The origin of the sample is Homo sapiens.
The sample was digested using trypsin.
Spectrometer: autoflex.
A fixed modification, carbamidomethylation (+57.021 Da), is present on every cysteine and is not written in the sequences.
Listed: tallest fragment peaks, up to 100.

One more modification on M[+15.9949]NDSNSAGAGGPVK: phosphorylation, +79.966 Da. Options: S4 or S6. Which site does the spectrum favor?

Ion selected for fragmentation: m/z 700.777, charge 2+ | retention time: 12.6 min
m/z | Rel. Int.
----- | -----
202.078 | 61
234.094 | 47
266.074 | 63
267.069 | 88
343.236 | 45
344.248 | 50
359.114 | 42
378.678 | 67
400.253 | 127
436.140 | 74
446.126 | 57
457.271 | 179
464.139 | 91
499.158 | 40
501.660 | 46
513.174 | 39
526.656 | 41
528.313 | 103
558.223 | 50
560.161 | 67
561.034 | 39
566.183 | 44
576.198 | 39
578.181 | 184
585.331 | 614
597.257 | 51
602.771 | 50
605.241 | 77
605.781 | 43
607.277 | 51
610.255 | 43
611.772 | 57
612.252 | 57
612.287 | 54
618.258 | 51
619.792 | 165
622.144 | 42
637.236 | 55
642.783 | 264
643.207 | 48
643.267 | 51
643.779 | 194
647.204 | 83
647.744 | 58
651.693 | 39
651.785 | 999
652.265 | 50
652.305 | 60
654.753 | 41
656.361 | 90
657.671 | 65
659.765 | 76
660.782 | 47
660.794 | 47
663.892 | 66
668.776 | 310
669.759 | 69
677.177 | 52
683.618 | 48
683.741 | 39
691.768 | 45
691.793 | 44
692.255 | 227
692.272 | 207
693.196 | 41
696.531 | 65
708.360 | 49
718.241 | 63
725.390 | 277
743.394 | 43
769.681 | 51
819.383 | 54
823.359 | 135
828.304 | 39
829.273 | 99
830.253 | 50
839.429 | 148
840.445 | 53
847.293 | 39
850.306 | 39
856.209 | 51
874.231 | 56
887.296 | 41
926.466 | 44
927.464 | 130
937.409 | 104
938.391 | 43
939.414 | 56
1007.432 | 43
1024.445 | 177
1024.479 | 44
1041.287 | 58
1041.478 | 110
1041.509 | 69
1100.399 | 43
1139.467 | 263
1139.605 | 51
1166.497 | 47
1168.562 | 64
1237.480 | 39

When tested against b(5) at 578.181, y(9) at 823.359 and y(10) at 937.409, the placement at S6 holds and the placement at S4 does not. It sits on S6: M[+15.9949]NDSNS[+79.9663]AGAGGPVK.

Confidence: 99%
Annotation:
234.09 a(2)
343.24 y(3)
400.25 y(4)
446.13 b(4)-H2O
457.27 y(5)
464.14 b(4)
528.31 y(6)
578.18 b(5)
585.33 y(7)
618.26 y(13)-H2O²⁺
647.20 b(6)-H3PO4
651.79 precursor-H3PO4²⁺
656.36 y(8)
668.78 precursor-CH4SO²⁺
691.77 precursor-H2O²⁺
692.27 precursor-NH3²⁺
718.24 b(7)-H3PO4
725.39 y(9)-H3PO4
823.36 y(9)
839.43 y(10)-H3PO4
856.21 b(8)-NH3
926.47 y(11)-H3PO4
937.41 y(10)
1007.43 y(11)-NH3
1024.45 y(11)
1041.29 b(11)-NH3
1041.51 y(12)-H3PO4
1139.47 y(12)